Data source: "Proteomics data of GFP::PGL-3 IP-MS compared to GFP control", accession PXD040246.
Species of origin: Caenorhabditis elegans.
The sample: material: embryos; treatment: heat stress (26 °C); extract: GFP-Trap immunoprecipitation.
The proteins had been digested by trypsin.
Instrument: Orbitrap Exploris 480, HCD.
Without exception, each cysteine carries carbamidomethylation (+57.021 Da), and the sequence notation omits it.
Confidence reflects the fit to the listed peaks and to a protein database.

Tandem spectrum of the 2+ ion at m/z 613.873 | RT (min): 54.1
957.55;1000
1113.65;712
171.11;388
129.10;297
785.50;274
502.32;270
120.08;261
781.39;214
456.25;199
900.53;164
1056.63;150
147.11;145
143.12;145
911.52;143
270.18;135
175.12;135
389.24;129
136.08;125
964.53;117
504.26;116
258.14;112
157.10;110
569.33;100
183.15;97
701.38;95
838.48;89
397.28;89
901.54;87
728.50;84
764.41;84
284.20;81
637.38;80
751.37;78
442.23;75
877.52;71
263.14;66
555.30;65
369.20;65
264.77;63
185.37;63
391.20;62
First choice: IGVGN[Deamidated]GLILLEK
Confidence: 0.99
Could also be: none in contention
Modified residues: deamidation on N5; Theoretical neutral mass: 1225.7282 Da; Matched intensity: 64%; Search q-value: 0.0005; Protein: CAP-G condensin subunit (capg-2, Q20818); Location: 82-93; Taxon: Caenorhabditis elegans; Residues whose order the peaks leave open: L10-E11
Ions assigned:
- 129.10: y1-H2O
- 143.12: a2
- 147.11: y1
- 157.10: int GV
- 171.11: b2
- 258.14: y2-H2O
- 270.18: b3
- 284.20: int GLI
- 389.24: y3
- 442.23: b5
- 502.32: y4
- 728.50: y6
- 785.50: y7
- 838.48: b9
- 900.53: y8
- 957.55: y9
- 1056.63: y10
- 1113.65: y11